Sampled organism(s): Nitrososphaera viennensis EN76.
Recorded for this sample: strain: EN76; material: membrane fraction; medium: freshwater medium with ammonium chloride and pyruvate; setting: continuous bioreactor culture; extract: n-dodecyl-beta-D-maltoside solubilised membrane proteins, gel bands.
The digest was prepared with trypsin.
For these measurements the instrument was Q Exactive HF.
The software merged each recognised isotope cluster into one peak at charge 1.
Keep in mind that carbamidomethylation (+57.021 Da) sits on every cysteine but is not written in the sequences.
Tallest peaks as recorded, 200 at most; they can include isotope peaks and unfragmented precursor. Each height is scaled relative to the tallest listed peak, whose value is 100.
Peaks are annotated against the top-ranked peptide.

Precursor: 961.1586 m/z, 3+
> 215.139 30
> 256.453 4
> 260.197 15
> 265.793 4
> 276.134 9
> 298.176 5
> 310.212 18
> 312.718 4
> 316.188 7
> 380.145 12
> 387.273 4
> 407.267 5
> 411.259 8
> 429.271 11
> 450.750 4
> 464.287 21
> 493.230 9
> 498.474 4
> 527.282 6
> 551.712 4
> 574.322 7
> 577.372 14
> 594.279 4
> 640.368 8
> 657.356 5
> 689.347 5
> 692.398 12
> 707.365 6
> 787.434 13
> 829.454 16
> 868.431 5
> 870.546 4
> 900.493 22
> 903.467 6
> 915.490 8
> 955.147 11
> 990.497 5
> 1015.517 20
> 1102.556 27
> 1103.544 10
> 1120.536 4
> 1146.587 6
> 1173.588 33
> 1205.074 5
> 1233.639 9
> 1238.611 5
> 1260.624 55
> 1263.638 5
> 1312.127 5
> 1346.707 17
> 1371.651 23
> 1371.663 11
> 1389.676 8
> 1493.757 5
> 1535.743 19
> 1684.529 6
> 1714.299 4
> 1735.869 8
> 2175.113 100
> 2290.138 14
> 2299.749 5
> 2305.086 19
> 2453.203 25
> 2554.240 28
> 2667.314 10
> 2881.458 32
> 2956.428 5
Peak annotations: 260.197 is y2, 407.267 is y3, 464.287 is y4, 577.372 is y5, 692.398 is y6, 829.454 is y7, 900.493 is y8, 450.750 is y8^2, 1015.517 is y9, 1102.556 is y10, 1173.588 is y11, 1260.624 is y12, 1535.743 is y14, 1735.869 is y16, 868.431 is y16^2, 2175.113 is y20, 2290.138 is y21, 2453.203 is y22, 2554.240 is y23, 2667.314 is y24, 215.139 is b2, 429.271 is b4, 707.365 is b6, 903.467 is b8, 1146.587 is b10, 1233.639 is b11, 1346.707 is b12, 2305.086 is b21, 1371.651 is y13-NH3, 310.212 is b3-H2O, 411.259 is b4-H2O, 574.322 is b5-H2O, 689.347 is b6-H2O, 955.147 is prec-H2O^3, 2881.458 is prec, 276.134 is internal FQ, 298.176 is internal TLT-H2O, 316.188 is internal TLT, 380.145 is internal TYD, 493.230 is internal LTYD, 527.282 is internal PVKDS, 640.368 is internal PVKDSL
Best candidate: LTLTYDPVKDSLFQSASDAHDIGFLK, 99%
Mods: none; Chemical formula: C131H201N31O42; Precursor error: -0.2 ppm; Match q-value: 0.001; From protein: ABC uptake transporter, substrate-binding protein (NVIE_024150, A0A060HND3); Observed mass: 2880.454 Da